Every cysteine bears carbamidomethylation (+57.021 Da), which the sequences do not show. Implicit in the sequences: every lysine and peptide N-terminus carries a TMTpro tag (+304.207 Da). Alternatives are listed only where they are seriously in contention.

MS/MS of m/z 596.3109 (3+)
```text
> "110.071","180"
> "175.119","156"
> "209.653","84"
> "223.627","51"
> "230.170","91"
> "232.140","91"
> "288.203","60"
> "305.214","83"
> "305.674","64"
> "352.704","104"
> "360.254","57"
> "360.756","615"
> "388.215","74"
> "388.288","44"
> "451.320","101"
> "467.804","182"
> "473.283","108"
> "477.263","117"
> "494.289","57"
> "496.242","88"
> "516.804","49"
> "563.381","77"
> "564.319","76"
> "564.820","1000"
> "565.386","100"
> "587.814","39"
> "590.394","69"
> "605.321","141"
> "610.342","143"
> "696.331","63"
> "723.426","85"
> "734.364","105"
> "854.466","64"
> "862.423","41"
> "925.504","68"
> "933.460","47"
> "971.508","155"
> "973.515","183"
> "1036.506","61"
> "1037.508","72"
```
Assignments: 175.119 y_1, 473.283 y_4, 610.342 y_5, 305.674 y_5++, 723.426 y_6, 854.466 y_7, 925.504 y_8, 477.263 b_2, 605.321 b_3, 734.364 b_4, 862.423 b_5, 933.460 b_6, 110.071 H immonium, 305.214 tag ion
Proposed sequence: GDQEQAMLHAVQR
Probability: 0.99
Modified residues: only the fixed ones; Chemical formula: C68[13C]7H124N22[15N]2O24S; Share of listed intensity explained: 28%; Bond coverage: 9 of 12; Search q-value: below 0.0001; Source protein: Ras GTPase-activating-like protein IQGAP3 (IQGAP3, Q86VI3); Precursor neutral mass: 1785.911 Da

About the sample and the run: In terms of species, the sample is from Homo sapiens. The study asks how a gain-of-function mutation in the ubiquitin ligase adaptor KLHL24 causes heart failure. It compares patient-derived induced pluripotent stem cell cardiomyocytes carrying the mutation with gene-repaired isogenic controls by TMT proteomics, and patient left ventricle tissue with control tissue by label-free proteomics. The protease used was trypsin. Fragmentation was carried out by HCD, with Orbitrap Exploris 480 as the instrument.